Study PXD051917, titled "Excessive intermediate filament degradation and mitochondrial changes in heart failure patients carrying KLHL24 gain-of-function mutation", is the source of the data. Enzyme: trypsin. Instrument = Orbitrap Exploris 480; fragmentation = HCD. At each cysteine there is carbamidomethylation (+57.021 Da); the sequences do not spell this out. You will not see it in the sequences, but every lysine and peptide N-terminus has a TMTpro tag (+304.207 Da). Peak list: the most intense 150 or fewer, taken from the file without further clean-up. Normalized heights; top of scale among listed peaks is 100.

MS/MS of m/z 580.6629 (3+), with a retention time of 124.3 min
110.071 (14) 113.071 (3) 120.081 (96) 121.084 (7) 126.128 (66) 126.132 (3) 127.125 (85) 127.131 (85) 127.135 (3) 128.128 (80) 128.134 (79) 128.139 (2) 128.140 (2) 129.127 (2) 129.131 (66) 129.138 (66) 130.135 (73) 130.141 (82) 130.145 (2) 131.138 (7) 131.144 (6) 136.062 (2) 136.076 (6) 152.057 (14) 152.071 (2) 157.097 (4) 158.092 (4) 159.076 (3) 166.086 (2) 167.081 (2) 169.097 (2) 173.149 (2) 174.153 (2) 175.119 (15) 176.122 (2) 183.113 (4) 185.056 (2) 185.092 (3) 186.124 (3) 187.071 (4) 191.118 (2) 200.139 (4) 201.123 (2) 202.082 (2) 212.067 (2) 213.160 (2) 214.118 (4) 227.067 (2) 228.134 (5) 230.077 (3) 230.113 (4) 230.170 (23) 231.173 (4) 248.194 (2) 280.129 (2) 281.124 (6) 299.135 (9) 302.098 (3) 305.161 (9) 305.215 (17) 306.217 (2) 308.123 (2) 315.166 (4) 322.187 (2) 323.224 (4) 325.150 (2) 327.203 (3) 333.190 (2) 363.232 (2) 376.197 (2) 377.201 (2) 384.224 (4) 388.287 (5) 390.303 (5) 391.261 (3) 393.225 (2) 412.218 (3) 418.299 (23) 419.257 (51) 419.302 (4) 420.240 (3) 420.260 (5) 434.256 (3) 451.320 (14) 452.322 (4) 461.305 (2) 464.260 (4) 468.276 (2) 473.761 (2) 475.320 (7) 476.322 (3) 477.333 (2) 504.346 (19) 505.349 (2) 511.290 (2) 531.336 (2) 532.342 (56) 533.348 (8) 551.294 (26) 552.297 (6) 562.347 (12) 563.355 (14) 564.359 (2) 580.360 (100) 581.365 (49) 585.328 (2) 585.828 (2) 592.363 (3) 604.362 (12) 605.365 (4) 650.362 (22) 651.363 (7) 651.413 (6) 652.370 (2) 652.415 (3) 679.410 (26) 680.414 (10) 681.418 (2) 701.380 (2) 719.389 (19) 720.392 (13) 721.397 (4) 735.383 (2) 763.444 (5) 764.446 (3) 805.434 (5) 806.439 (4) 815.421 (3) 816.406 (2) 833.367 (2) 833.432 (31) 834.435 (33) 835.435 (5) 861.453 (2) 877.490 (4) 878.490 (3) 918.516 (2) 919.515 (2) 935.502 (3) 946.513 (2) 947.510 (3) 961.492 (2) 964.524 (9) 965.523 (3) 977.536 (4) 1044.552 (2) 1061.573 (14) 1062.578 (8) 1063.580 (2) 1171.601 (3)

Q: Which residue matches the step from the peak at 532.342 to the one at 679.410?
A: A residue mass of 147.068, that of phenylalanine (F), matches the observed gap of 147.068.

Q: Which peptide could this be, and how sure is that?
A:
1) NIFPSNLVSAAFR (prob. 99%)

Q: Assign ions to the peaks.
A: 120.081: Imm-F, 121.084: Imm-F iso1, 126.128: reporter, 126.132: reporter, 127.125: reporter, 127.131: reporter, 127.135: reporter, 128.128: reporter, 128.134: reporter, 128.139: reporter, 128.140: reporter, 129.127: reporter, 129.131: reporter, 129.138: reporter, 130.135: reporter, 130.141: reporter, 130.145: reporter, 131.138: reporter, 131.144: reporter, 157.097: internal PS-CO, 158.092: y1-NH3, 159.076: internal SA, 167.081: internal PS-H2O, 175.119: y1, 176.122: y1 iso1, 185.092: internal PS, 200.139: internal NL-CO, 202.082: internal SN, 213.160: internal LV, 228.134: internal NL, 230.113: internal SAA, 281.124: internal PSN-H2O, 299.135: internal PSN, 305.161: y2-NH3, 305.215: intact tag, 306.217: intact tag iso1, 315.166: internal SNL, 322.187: y2, 327.203: internal NLV, 376.197: y3-NH3, 391.261: a1, 393.225: y3, 412.218: internal PSNL, 419.257: b1, 420.260: b1 iso1, 464.260: y4, 473.761: y9-H2O 2+, 504.346: a2, 505.349: a2 iso1, 511.290: internal PSNLV, 532.342: b2, 533.348: b2 iso1, 551.294: y5, 552.297: y5 iso1, 650.362: y6, 651.363: y6 iso1, 651.413: a3, 652.370: y6 iso2, 652.415: a3 iso1, 679.410: b3, 680.414: b3 iso1, 681.418: b3 iso2, 763.444: y7, 764.446: y7 iso1, 877.490: y8, 878.490: y8 iso1, 946.513: y9-H2O, 964.524: y9, 965.523: y9 iso1, 977.536: b6, 1044.552: y10-NH3, 1061.573: y10, 1062.578: y10 iso1, 1063.580: y10 iso2

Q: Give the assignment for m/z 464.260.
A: Ion y4 is the peak at m/z 464.260: the last 4 residues (AAFR), charge 1+.

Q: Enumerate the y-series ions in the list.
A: y1, y2, y3, y4, y5, y6, y7, y8, y9 and y10.

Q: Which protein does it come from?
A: Neutral amino acid transporter B(0) (SLC1A5, Q15758), residues 190 to 202.

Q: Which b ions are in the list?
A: b1, b2, b3 and b6.